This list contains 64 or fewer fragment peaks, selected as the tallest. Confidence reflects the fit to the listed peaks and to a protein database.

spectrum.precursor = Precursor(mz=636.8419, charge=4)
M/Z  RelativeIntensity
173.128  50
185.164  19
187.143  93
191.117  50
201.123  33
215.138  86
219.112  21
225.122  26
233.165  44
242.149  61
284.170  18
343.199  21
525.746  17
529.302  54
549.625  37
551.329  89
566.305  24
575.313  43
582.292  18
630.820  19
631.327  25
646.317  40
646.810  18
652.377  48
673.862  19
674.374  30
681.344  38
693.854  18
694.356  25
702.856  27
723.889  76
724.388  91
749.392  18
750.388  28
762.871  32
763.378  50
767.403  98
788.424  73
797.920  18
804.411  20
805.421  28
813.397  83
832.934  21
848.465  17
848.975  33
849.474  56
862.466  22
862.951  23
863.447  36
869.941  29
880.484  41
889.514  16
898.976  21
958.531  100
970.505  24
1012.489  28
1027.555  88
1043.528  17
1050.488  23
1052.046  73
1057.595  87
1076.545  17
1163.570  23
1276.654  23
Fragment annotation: {"284.170": "y2 +HK", "551.329": "y5 +PGI", "652.377": "y6 +T", "767.403": "y7 +D", "880.484": "y8 +L", "1027.555": "y9 +F", "862.466": "y15^2", "575.313": "y15^3", "970.505": "y17^2 +TD", "1052.046": "y18^2 +Y", "242.149": "b2 +IQ", "343.199": "b3 +T", "1163.570": "b10", "582.292": "b10^2", "646.317": "b11^2 +Q", "702.856": "b12^2 +I", "832.934": "b14^2 +IF", "749.392": "y7-H2O", "750.388": "y7-NH3", "863.447": "y8-NH3", "1043.528": "y18-NH3^2", "225.122": "b2-NH3", "693.854": "b12-H2O^2", "694.356": "b12-NH3^2"}
Peptide: IQTVYTDERGQIIFLDTPGIHK
Certainty: confident, 99%
Not ruled out: nothing close
Mods: none
Chemical formula: C115H182N30O35
Error: +0.0 ppm
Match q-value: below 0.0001
Precursor neutral mass: 2543.338 Da
Order not fixed by the main ion series: I1-Q2, T6-D7, E8-G10, P18-I20, H21-K22

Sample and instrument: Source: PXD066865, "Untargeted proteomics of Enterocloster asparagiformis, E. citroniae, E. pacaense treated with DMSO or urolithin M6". Recorded for this sample: material: cell lysate; treatment: vehicle (DMSO); time: 4 h. Digest: trypsin. The mass spectrometer was Orbitrap Fusion.